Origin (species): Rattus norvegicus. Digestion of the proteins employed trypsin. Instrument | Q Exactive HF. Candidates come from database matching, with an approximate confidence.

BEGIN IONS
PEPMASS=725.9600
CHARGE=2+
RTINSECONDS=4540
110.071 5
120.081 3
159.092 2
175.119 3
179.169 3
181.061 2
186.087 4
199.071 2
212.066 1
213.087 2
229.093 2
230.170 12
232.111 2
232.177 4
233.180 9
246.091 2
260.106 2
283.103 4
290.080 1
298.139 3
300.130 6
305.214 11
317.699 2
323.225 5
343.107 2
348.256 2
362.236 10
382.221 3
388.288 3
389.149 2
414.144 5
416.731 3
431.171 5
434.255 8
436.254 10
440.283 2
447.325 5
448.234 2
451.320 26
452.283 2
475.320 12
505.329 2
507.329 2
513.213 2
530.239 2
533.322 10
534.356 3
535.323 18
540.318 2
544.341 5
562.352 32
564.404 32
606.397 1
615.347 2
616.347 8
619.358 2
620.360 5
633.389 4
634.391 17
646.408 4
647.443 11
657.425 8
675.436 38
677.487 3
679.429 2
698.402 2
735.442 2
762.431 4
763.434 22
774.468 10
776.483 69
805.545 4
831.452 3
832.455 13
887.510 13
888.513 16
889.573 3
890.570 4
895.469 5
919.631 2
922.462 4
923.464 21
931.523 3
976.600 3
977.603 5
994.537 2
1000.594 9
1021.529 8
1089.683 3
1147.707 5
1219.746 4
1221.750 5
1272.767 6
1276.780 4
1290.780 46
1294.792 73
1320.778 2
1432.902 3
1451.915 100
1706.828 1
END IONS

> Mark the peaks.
[(451.320, "y1 +K[+304.2071]"), (564.404, "y2 +I"), (679.429, "y3 +D"), (776.483, "y4 +P"), (889.573, "y5 +L"), (976.600, "y6 +S"), (1089.683, "y7 +L"), (362.236, "b1 +[+304.2071]-G"), (475.320, "b2 +L"), (562.352, "b3 +S"), (675.436, "b4 +L"), (887.510, "b6 +PD"), (1000.594, "b7 +I"), (544.341, "b3-H2O"), (657.425, "b4-H2O"), (447.325, "a2"), (534.356, "a3"), (647.443, "a4"), (305.214, "whole tag")]

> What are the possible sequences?
1. [+304.2071]-GLSLPDIK[+304.2071] 99%
Looks chimeric with: [+304.2071]-EVLQLLK[+304.2071], charge 2, m/z 725.98; its peaks: b2 533.322, b3 646.408, y3 677.487, b4 774.468, y4 805.545